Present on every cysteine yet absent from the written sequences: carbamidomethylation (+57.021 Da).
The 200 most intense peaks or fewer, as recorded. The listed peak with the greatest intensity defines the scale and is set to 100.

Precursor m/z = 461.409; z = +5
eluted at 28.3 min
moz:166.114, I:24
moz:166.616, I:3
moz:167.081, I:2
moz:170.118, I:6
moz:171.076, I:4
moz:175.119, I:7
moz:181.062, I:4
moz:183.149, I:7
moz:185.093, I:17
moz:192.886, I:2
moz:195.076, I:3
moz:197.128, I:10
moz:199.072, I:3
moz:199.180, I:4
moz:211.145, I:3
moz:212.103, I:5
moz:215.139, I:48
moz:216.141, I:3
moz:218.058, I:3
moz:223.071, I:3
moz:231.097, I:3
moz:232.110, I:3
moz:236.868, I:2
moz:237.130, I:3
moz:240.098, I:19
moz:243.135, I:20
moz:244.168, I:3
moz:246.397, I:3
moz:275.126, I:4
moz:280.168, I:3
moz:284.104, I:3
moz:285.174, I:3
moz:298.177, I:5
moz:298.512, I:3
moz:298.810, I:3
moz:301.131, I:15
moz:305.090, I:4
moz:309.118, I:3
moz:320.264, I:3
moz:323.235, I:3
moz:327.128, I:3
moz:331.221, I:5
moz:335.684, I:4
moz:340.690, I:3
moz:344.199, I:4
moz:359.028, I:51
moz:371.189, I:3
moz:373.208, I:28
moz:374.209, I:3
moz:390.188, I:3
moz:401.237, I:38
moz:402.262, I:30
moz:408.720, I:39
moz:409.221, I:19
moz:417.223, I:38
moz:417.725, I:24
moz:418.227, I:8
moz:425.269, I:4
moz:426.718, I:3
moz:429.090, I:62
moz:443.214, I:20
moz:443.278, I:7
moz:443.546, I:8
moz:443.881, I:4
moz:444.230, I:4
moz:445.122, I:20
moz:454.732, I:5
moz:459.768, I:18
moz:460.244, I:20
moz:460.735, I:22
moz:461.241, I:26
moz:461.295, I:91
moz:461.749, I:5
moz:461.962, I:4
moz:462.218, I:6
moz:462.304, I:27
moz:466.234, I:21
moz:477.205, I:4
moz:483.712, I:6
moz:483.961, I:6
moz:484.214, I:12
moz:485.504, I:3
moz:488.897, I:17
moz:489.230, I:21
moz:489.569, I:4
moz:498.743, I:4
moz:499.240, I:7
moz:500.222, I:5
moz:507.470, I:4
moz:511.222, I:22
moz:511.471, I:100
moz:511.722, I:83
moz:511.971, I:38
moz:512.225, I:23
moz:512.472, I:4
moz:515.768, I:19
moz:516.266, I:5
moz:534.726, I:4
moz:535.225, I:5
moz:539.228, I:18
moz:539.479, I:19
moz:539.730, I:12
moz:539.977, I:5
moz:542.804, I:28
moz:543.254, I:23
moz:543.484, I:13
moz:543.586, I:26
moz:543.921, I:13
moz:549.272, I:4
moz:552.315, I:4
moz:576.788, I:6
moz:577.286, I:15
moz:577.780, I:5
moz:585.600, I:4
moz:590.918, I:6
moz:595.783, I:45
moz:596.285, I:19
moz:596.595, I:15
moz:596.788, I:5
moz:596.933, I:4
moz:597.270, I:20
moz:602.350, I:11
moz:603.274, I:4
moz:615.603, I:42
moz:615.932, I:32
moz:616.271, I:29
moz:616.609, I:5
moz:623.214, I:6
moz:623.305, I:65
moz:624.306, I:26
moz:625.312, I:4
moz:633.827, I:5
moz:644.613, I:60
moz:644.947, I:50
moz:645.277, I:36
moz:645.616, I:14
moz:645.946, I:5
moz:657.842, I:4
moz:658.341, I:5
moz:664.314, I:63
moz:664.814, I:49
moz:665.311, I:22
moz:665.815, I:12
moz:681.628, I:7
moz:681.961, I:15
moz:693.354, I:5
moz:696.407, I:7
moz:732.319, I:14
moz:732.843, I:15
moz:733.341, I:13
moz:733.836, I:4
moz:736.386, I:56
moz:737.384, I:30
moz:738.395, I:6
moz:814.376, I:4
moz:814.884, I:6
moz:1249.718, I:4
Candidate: LEQSGCYHHCVDENIERR at M+1
Probability: 90%
Modified residues: only the fixed ones; Chemical formula: C93H144N32O33S2; Monoisotopic mass: 2301.0015 Da; Bond coverage: 14 of 17; Observed mass: 2302.009 Da (M+1 peak)
Fragment annotation:
m/z 175.119: y1
m/z 331.221: y2
m/z 166.114: y2 2+
m/z 344.199: y5 2+
m/z 408.720: y6 2+
m/z 466.234: y7 2+
m/z 515.768: y8 2+
m/z 595.783: y9 2+
m/z 664.314: y10 2+
m/z 443.214: y10 3+
m/z 732.843: y11 2+
m/z 488.897: y11 3+
m/z 814.376: y12 2+
m/z 543.254: y12 3+
m/z 596.595: y13 3+
m/z 615.603: y14 3+
m/z 644.613: y15 3+
m/z 243.135: b2
m/z 371.189: b3
m/z 335.684: y5-NH3 2+
m/z 215.139: a2
m/z 305.090: internal SGC
m/z 166.616: y2 2+ isotope
m/z 216.141: a2 isotope
m/z 409.221: y6 2+ isotope
m/z 443.546: y10 3+ isotope
m/z 443.881: y10 3+ 2nd isotope
m/z 489.230: y11 3+ isotope
m/z 489.569: y11 3+ 2nd isotope
m/z 516.266: y8 2+ isotope
m/z 543.586: y12 3+ isotope
m/z 543.921: y12 3+ 2nd isotope
m/z 596.285: y9 2+ isotope
m/z 596.788: y9 2+ 2nd isotope
m/z 596.933: y13 3+ isotope
m/z 615.932: y14 3+ isotope
m/z 616.271: y14 3+ 2nd isotope
m/z 616.609: y14 3+ 3rd isotope
m/z 644.947: y15 3+ isotope
m/z 645.277: y15 3+ 2nd isotope
m/z 645.616: y15 3+ 3rd isotope
m/z 664.814: y10 2+ isotope
m/z 665.311: y10 2+ 2nd isotope
m/z 665.815: y10 2+ 3rd isotope
m/z 733.341: y11 2+ isotope
m/z 733.836: y11 2+ 2nd isotope
m/z 814.884: y12 2+ isotope

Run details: Organism: Homo sapiens. Recorded for this sample: strain: U2OS; extract: His10-SUMO-2 conjugate purification (denaturing). Proteins were subjected to digestion with trypsin. Which fragmentation method? HCD.